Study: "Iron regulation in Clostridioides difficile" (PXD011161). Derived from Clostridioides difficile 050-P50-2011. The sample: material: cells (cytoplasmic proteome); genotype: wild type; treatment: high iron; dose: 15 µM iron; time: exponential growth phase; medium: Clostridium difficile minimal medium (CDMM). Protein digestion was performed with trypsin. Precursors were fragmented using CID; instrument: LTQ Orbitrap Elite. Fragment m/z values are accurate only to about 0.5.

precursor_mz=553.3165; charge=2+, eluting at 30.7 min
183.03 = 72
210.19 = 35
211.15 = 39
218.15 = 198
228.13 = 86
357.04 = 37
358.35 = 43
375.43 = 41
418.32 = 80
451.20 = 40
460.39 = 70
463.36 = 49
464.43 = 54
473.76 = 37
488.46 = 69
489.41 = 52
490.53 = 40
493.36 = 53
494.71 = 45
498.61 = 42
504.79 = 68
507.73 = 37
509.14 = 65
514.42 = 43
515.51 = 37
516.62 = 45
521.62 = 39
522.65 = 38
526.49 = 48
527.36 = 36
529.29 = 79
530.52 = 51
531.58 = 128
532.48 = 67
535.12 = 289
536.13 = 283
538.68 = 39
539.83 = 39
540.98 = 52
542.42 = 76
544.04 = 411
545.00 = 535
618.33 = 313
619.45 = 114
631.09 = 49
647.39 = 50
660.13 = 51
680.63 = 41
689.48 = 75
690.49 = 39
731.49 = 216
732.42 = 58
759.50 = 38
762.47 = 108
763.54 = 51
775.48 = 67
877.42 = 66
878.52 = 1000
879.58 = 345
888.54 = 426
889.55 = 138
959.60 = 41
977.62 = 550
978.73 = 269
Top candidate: KVFIAEAEAK, probability 0.99
Modified residues: none
Calculated monoisotopic mass: 1104.6179 Da
Precursor mass error: +0.5 ppm
Intensity explained: 60%
Backbone bonds with an ion: 7 of 9
Protein match: DNA-directed RNA polymerase subunit beta' (rpoC, Q18CF3)
Residues: 642-651
Neutral mass: 1104.618 Da
Order taken from the database: A5-E6, A9-K10
Peaks accounted for:
218.15  y2
418.32  y4
618.33  y6
731.49  y7
878.52  y8
977.62  y9
228.13  b2
375.43  b3
488.46  b4
759.50  b7
888.54  b8
529.29  y5-H2O
210.19  b2-H2O
211.15  b2-NH3
358.35  b3-NH3
542.42  b5-NH3
460.39  a4
544.04  precursor-H2O++
619.45  y6 13C
732.42  y7 13C
879.58  y8 13C
889.55  b8 13C
978.73  y9 13C